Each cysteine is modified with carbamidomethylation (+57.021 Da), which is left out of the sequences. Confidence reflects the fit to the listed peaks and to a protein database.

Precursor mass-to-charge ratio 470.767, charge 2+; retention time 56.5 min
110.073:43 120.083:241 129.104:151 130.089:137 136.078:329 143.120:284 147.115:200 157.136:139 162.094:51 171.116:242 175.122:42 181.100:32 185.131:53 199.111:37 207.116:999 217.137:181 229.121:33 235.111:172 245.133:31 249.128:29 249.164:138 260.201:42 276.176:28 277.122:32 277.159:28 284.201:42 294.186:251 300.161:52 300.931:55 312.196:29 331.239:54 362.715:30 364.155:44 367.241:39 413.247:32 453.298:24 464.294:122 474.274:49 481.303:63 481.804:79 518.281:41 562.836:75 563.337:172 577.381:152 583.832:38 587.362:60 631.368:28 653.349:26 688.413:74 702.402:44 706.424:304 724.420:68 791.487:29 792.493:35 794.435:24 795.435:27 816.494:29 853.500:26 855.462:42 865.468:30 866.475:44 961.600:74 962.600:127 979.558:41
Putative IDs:
  SFELGIFK - 99%
Formula: C46H69N9O12
Calculated monoisotopic mass: 939.5066 Da
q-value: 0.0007
Residues whose order the peaks leave open: G5-I6
Peaks accounted for: Imm-F 120.083, y1-H2O 129.104, y1-NH3 130.089, int LG-CO 143.120, y1 147.115, int LG 171.116, a2 207.116, b2 235.111, int FE-CO 249.128, y2-H2O 276.176, int FE 277.122, y2-NH3 277.159, int LGI 284.201, y2 294.186, int ELG 300.161, b3 364.155, int ELGI 413.247, y4 464.294, y5 577.381, y6-H2O 688.413, y6 706.424, y7 853.500

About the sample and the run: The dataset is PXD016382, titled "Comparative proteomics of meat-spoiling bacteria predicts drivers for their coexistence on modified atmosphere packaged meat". Sample conditions: material: bacterial cells; medium: meat simulation medium; time: exponential growth phase. Protease for the digest: trypsin. Instrument: Q Exactive HF-X, HCD.